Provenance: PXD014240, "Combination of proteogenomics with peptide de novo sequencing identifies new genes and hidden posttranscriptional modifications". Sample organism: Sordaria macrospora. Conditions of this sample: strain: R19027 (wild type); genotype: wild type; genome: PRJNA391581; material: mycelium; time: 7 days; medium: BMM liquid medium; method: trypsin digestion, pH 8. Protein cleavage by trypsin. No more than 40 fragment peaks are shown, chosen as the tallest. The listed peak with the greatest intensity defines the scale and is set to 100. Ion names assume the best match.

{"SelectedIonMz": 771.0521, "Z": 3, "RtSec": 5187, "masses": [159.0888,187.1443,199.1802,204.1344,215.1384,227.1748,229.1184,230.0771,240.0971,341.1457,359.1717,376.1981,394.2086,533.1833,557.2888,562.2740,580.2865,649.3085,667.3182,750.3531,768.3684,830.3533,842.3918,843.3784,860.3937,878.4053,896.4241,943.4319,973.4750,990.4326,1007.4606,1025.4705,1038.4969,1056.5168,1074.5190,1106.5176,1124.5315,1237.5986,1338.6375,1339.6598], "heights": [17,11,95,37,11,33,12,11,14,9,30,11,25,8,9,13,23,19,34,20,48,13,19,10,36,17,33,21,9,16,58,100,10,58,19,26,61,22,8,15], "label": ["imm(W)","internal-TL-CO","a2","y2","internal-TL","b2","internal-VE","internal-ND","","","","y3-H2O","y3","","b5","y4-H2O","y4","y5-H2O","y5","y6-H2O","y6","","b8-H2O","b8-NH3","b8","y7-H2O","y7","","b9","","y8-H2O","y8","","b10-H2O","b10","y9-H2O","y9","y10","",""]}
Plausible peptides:
1. LINDTSDTLTLVEQTSWW[Trp->Kynurenin]GK - 0.90
Modified residues: oxidation to kynurenine on W18; Chemical formula: C102H159N25O36; Theoretical neutral mass: 2310.1380 Da; Matched intensity: 86%; Bonds covered: 13 of 19; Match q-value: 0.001; Protein match: Fruit body lectin homologue (tap1, Q50IV4); Protein positions: 9-28; Protein's organism: Sordaria macrospora; Order taken from the database: N3-T5, S6-T8, G19-K20